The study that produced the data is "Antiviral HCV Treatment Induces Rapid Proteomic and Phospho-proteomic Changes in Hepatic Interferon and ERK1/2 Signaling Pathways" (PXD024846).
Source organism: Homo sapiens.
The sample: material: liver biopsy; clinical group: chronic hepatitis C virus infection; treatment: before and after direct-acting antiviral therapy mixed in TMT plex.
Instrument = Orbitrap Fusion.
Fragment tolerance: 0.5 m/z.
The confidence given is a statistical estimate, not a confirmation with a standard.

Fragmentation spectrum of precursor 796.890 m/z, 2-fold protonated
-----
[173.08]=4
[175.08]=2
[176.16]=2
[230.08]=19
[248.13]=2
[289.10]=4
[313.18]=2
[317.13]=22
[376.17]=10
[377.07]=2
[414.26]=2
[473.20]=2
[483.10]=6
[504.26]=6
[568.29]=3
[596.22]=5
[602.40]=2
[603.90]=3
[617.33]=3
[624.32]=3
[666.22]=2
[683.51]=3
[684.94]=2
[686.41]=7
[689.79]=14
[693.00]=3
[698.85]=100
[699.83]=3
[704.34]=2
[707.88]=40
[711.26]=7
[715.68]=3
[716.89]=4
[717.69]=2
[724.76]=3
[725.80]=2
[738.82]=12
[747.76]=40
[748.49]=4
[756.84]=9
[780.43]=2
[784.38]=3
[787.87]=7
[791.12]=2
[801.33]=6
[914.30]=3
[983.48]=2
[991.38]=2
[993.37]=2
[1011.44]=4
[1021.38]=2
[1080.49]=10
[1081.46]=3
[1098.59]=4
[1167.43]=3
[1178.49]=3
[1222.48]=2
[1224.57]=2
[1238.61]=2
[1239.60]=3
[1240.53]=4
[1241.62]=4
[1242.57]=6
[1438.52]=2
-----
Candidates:
  [TMT6plex]-SPS[Phospho]IDS[Phospho]IQK[TMT6plex] (confidence 98%)
Mods: a TMT 6/10/11-plex tag on the N-terminus, phosphorylation on S3, phosphorylation on S6 and a TMT 6/10/11-plex tag on K9 | Elemental formula: C57[13C]8H113N13[15N]2O26P2 | Monoisotopic mass: 1591.7666 Da | Measured neutral mass: 1591.765 Da | Order not shown by the fragments: S3-D5
What each peak is:
-----
[173.08]=4 <?>
[175.08]=2 <?>
[176.16]=2 <?>
[230.08]=19 <?>
[248.13]=2 <?>
[289.10]=4 <a1>
[313.18]=2 <?>
[317.13]=22 <b1>
[376.17]=10 <y1>
[377.07]=2 <y1 isotope>
[414.26]=2 <b2>
[473.20]=2 <?>
[483.10]=6 <b3-98>
[504.26]=6 <y2>
[568.29]=3 <?>
[596.22]=5 <b4-98>
[602.40]=2 <?>
[603.90]=3 <?>
[617.33]=3 <y3>
[624.32]=3 <?>
[666.22]=2 <?>
[683.51]=3 <?>
[684.94]=2 <?>
[686.41]=7 <y4-98>
[689.79]=14 <?>
[693.00]=3 <?>
[698.85]=100 <?>
[699.83]=3 <?>
[704.34]=2 <?>
[707.88]=40 <?>
[711.26]=7 <b5-98>
[715.68]=3 <?>
[716.89]=4 <?>
[717.69]=2 <?>
[724.76]=3 <?>
[725.80]=2 <?>
[738.82]=12 <?>
[747.76]=40 <precursor-98^2+>
[748.49]=4 <?>
[756.84]=9 <?>
[780.43]=2 <?>
[784.38]=3 <y4>
[787.87]=7 <precursor-18^2+>
[791.12]=2 <?>
[801.33]=6 <y5-98>
[914.30]=3 <y6-98>
[983.48]=2 <?>
[991.38]=2 <b7-98>
[993.37]=2 <?>
[1011.44]=4 <?>
[1021.38]=2 <?>
[1080.49]=10 <?>
[1081.46]=3 <?>
[1098.59]=4 <?>
[1167.43]=3 <?>
[1178.49]=3 <y8-98>
[1222.48]=2 <?>
[1224.57]=2 <?>
[1238.61]=2 <?>
[1239.60]=3 <?>
[1240.53]=4 <?>
[1241.62]=4 <?>
[1242.57]=6 <?>
[1438.52]=2 <?>
-----